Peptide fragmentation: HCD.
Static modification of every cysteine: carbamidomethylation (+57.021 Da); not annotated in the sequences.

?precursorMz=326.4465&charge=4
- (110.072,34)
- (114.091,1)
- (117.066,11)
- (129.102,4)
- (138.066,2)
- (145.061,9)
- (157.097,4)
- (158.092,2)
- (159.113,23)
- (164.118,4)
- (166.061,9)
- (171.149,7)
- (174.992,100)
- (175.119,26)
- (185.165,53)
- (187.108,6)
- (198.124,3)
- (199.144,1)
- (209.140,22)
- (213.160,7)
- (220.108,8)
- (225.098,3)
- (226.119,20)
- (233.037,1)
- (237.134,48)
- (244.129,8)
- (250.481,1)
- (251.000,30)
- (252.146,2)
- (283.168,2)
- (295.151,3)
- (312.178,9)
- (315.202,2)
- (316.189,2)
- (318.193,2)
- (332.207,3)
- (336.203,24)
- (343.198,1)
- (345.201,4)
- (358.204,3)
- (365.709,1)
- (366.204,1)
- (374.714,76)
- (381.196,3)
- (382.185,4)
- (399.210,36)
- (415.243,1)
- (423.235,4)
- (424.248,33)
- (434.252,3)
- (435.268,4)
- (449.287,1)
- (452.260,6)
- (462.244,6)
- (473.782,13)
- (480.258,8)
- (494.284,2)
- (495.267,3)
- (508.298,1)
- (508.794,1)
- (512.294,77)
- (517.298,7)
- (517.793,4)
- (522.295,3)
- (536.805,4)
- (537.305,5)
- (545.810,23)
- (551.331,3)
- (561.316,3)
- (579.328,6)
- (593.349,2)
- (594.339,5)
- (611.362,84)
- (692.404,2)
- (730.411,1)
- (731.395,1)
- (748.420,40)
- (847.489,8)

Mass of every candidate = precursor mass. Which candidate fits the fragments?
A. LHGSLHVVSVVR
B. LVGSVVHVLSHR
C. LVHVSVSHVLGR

Best fit: B
Matches (b and y ions) = 1 for A, 17 for B and 5 for C.

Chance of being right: 0.99
Marked peaks: 110.072 [immonium H], 117.066 [GS-CO internal], 129.102 [VG-CO internal], 145.061 [GS internal], 157.097 [VG internal], 158.092 [y1-NH3], 159.113 [SV-CO internal], 171.149 [VV-CO internal], 175.119 [y1], 185.165 [a2], 187.108 [SV internal], 199.144 [VV internal], 209.140 [VH-CO internal], 213.160 [b2], 225.098 [SH internal], 226.119 [VGS-H2O internal], 237.134 [VH internal], 244.129 [VGS internal], 283.168 [y7³⁺], 295.151 [y2-NH3], 312.178 [y2], 316.189 [y8³⁺], 336.203 [VVH internal], 343.198 [VGSV internal], 345.201 [y9³⁺], 365.709 [y6-H2O²⁺], 366.204 [y6-NH3²⁺], 374.714 [y6²⁺], 381.196 [y3-H2O], 382.185 [y3-NH3], 399.210 [y3], 415.243 [y7-H2O²⁺], 423.235 [SVVH internal], 424.248 [y7²⁺], 435.268 [VVHV internal], 449.287 [VHVL internal], 473.782 [y8²⁺], 494.284 [y4-H2O], 495.267 [y4-NH3], 508.298 [y9-H2O²⁺], 512.294 [y4], 517.298 [y9²⁺], 536.805 [y10-H2O²⁺], 537.305 [y10-H2O²⁺ M+1], 545.810 [y10²⁺], 593.349 [y5-H2O], 594.339 [y5-NH3], 611.362 [y5], 692.404 [b7], 730.411 [y6-H2O], 731.395 [y6-NH3], 748.420 [y6], 847.489 [y7]